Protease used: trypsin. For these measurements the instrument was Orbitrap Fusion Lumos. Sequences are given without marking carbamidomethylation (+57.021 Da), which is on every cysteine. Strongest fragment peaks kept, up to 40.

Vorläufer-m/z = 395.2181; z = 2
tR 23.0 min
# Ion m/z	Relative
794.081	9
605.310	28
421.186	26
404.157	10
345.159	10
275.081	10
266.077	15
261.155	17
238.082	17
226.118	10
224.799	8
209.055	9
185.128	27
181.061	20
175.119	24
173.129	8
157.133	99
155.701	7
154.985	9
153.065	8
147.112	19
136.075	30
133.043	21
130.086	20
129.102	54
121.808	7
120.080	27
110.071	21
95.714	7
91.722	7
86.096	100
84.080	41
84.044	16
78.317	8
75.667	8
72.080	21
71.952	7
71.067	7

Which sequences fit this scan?
AIALCNK
Reliability: 90%
Runners-up: nothing close

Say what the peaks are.
imm(K-NH3) 84.08
imm(L/I) 86.10
y1-H2O 129.10
y1-NH3 130.09
imm(C(cam)) 133.04
y1 147.11
a2 157.13
b2 185.13
y2 261.16
int. CN 275.08
int. ALC 345.16
y3-NH3 404.16
y3 421.19
y5 605.31

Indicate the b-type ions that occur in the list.
b2.

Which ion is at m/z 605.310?
mz=605.310; ion=y5; description=the last 5 residues (ALCNK), charge 1+

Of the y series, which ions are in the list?
y1, y2, y3 and y5.

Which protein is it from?
Cell surface protein (CUC04_01265, A0A2G9IEI3), residues 682 to 688 (not unique: other genes encoding it, 3).